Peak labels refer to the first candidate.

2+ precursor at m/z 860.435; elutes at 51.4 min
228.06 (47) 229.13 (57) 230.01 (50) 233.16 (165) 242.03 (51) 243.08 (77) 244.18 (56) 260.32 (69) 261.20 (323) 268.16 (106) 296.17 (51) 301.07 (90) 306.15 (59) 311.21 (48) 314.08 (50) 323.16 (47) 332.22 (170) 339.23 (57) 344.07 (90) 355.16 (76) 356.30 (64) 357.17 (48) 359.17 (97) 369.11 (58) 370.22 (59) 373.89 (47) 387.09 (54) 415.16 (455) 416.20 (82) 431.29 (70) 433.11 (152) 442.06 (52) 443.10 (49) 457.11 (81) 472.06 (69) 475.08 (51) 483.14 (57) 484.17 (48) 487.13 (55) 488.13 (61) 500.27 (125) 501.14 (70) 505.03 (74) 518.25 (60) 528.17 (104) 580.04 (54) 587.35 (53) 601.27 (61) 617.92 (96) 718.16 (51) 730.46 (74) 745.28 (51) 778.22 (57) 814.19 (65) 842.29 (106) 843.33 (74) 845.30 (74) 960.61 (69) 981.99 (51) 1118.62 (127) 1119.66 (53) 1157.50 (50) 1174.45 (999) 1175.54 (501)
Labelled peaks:
mz,ion
306.15,y2
1174.45,y10
730.46,y13^2
261.20,b2
332.22,b3
433.11,b4
1157.50,y10-17
243.08,b2-18
314.08,b3-18
415.16,b4-18
528.17,b5-18
233.16,a2
518.25,a5
416.20,b4-18 M+1
1175.54,y10 M+1
Interpretation: M[Oxidation]LATIPGLENVQMMR
Match confidence: probable, 90%
Modified residues: oxidation on M1
Formula: C72H126N20O22S3
Monoisotopic mass: 1718.8518 Da
Intensity explained: 51%
Bonds covered: 5 of 14
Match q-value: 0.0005
Protein match: tRNA uridine 5-carboxymethylaminomethyl modification enzyme MnmG (mnmG, P25812)

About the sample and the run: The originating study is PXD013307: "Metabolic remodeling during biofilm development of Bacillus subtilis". The material is from Bacillus subtilis subsp. subtilis NCIB 3610 = ATCC 6051 = DSM 10. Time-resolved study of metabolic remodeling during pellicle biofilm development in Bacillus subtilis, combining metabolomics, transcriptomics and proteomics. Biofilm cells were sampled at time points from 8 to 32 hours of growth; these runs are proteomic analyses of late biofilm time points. Digestion enzyme: trypsin. Fragmentation method: HCD. Fragments were measured at unit resolution, so match them within 0.5 m/z.